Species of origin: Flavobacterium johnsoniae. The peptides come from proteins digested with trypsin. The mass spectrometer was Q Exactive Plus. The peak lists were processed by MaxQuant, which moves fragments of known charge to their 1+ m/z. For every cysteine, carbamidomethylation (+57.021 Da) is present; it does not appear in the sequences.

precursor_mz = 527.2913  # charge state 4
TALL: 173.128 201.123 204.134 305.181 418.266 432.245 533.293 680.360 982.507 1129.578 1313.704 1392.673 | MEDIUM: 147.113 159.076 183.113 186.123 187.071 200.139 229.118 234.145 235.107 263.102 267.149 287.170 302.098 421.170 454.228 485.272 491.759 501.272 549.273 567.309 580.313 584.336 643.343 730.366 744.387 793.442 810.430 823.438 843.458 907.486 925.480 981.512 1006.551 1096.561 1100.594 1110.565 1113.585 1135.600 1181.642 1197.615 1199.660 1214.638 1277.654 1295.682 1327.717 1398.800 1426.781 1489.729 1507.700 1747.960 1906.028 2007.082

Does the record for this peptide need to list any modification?
No, none to report.

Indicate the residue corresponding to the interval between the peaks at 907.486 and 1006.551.
Observed 99.065, residue mass 99.068, matched to valine (V).

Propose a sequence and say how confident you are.
VTSAKENIKEVNIFDITGK - near certain, 99%

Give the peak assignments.
147.113 y1; 159.076 int SA; 173.128 a2; 183.113 b2-H2O; 186.123 y2-H2O; 200.139 int AK; 201.123 b2; 204.134 y2; 229.118 int EV; 235.107 int FD-CO; 263.102 int FD; 267.149 y5 2+; 287.170 y3-H2O; 305.181 y3; 418.266 y4; 485.272 int KENI; 533.293 y5; 680.360 y6; 730.366 b7; 793.442 y7; 810.430 y14 2+; 843.458 b8; 907.486 y8; 1006.551 y9; 1100.594 b10; 1135.600 y10; 1181.642 b11-H2O; 1199.660 b11; 1295.682 b12-H2O; 1313.704 b12; 1398.800 a13; 1426.781 b13; 1747.960 y15; 1906.028 y17; 2007.082 y18